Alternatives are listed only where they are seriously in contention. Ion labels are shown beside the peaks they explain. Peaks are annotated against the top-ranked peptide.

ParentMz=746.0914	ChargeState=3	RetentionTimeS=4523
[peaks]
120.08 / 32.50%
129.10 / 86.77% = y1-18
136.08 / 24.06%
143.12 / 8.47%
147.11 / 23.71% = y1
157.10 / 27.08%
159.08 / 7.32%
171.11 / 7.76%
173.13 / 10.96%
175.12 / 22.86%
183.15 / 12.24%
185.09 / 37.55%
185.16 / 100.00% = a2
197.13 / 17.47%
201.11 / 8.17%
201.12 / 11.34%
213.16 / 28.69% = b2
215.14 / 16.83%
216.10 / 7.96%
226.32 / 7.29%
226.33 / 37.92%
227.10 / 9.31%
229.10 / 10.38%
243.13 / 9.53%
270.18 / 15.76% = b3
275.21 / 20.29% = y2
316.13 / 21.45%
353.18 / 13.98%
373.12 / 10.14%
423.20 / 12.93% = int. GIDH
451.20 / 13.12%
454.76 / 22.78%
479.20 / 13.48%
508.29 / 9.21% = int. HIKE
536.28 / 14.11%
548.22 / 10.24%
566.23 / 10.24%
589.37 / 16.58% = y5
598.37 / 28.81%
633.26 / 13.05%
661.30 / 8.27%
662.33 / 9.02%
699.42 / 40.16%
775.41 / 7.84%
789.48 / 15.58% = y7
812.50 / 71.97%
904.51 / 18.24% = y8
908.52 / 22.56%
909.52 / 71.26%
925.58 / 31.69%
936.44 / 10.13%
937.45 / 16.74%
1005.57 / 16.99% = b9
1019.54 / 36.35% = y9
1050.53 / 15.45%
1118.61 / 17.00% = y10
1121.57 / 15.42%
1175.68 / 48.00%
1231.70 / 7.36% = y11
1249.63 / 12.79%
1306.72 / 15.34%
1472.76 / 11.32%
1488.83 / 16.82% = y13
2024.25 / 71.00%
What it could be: {"VIGIDHIKELVDDSITNVKK": "near certain, 99%"}
Elemental formula: C99H170N26O32; Calculated monoisotopic mass: 2235.2474 Da; Mass error: +2.2 ppm; Backbone bonds with an ion: 11 of 19; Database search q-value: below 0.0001; Protein's organism: Rattus norvegicus; Observed mass: 2235.252 Da

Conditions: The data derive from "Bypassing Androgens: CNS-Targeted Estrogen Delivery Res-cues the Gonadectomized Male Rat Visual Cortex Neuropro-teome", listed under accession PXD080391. The analysed material came from Rattus norvegicus. Recorded for this sample: strain: Brown Norway; material: visual cortex. The protease here was trypsin. Spectra from Orbitrap Exploris 480.